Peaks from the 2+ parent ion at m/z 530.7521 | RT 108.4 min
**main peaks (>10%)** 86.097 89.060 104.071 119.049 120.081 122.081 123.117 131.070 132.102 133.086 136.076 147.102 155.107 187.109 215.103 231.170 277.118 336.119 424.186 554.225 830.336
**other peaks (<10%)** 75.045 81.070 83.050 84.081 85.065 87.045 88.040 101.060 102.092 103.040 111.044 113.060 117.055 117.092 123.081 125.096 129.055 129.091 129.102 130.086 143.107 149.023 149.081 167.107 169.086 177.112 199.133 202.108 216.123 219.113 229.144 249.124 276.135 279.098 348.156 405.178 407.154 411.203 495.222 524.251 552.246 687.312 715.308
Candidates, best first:
  FEFAGYDVL, 0.99
PTMs: none | Chemical formula: C52H69N9O15 | Calculated mass: 1059.4913 Da | Backbone bonds with an ion: 7 of 8 | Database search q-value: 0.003 | Protein match: Arginine--tRNA ligase, cytoplasmic (RARS1, P54136) | Position in protein: 225-233 | Order not shown by the fragments: F1-E2
Peak labels: 132.102: y1 | 231.170: y2 | 277.118: b2 | 424.186: b3 | 495.222: b4 | 552.246: b5 | 715.308: b6 | 830.336: b7 | 249.124: a2 | 524.251: a5 | 687.312: a6 | 187.109: int. DV-CO | 215.103: int. DV | 219.113: int. FA | 276.135: int. FAG | 279.098: int. YD | 336.119: int. GYD | 348.156: int. EFA | 405.178: int. EFAG | 407.154: int. AGYD | 86.097: immonium L/I | 88.040: immonium D | 120.081: immonium F | 136.076: immonium Y

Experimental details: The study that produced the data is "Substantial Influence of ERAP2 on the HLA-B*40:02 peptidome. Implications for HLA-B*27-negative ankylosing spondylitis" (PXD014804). In terms of species, the sample is from Homo sapiens. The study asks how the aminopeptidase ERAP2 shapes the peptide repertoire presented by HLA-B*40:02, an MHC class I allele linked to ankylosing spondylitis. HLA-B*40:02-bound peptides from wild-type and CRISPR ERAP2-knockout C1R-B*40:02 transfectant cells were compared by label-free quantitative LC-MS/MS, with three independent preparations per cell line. Recorded for this sample: strain: HMy2.C1R transfected with HLA-B*40:02; material: B lymphoblastoid cells; extract: HLA class I-bound peptides (W6/32 immunoaffinity, acid elution). Enzyme: none (no digestion step). Instrument: Q Exactive; fragmentation: HCD.